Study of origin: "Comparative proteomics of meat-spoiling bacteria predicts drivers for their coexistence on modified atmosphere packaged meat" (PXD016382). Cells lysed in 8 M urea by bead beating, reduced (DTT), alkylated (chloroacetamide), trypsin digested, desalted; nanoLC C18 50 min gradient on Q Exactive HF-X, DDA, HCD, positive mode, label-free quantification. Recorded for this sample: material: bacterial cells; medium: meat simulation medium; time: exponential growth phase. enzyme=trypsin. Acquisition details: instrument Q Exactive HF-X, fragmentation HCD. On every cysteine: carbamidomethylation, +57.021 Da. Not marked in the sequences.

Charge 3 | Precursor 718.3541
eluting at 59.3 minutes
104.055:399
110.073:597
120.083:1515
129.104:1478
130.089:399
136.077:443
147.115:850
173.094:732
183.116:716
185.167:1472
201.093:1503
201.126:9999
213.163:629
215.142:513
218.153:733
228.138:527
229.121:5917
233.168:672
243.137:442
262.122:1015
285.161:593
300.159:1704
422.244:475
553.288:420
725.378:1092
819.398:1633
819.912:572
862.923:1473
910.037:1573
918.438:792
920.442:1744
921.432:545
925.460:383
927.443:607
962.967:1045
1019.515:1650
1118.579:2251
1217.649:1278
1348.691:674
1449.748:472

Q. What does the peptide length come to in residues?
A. Residue count: 20.

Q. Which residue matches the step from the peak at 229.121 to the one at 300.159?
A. That is a gap of 71.038, so it matches alanine (A) (residue mass 71.037).

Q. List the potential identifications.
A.
#1 DLAESGMTMVVVTHEMGFAK, 0.99

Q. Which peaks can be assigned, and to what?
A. {"M immonium": 104.06, "H immonium": 110.07, "F immonium": 120.08, "y1-H2O": 129.10, "y1-NH3": 130.09, "y1": 147.12, "y3^2+": 183.12, "a2": 201.13, "y2": 218.15, "b2": 229.12, "b3": 300.16, "y4": 422.24, "y5": 553.29, "y13^2+": 725.38, "y7": 819.40, "y16^2+": 862.92, "y17-H2O^2+": 918.44, "y8": 920.44, "y17^2+": 927.44, "y18^2+": 962.97, "y9": 1019.52, "y10": 1118.58, "y11": 1217.65, "y12": 1348.69, "y13": 1449.75}